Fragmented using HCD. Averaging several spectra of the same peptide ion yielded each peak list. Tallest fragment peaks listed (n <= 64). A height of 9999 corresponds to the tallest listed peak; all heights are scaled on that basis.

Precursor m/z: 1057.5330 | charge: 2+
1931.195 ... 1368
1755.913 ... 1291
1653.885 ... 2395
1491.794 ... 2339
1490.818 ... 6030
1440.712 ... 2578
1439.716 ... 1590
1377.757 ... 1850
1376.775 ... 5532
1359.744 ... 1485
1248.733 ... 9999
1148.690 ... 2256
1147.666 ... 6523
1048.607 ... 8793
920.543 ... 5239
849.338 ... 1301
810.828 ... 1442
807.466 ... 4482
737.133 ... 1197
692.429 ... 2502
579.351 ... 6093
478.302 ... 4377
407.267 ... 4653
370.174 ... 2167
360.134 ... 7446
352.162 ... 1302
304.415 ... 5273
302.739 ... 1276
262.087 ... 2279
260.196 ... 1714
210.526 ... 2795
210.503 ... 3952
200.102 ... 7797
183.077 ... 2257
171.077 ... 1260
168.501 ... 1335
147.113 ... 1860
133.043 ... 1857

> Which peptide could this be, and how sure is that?
1. AQC(cam)TYNQTVQLDITAFLK | confident, 99%

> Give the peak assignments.
133.043,immonium C(cam)
147.113,y1
183.077,b2-NH3
200.102,b2
260.196,y2
262.087,int(C(cam)T)
360.134,b3
407.267,y3
478.302,y4
579.351,y5
692.429,y6
807.466,y7
920.543,y8
1048.607,y9
1147.666,y10
1248.733,y11
1359.744,y12-NH3
1376.775,y12
1377.757,y12 M+1
1490.818,y13
1653.885,y14

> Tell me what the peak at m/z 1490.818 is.
That peak, m/z 1490.818, is y13: the last 13 residues (NQTVQLDITAFLK), charge 1+.

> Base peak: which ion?
m/z 1248.733 is assigned as y11, that is, the last 11 residues (TVQLDITAFLK), charge 1+.

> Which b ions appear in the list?
b2 and b3.

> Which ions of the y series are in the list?
y1, y2, y3, y4, y5, y6, y7, y8, y9, y10, y11, y12, y13 and y14.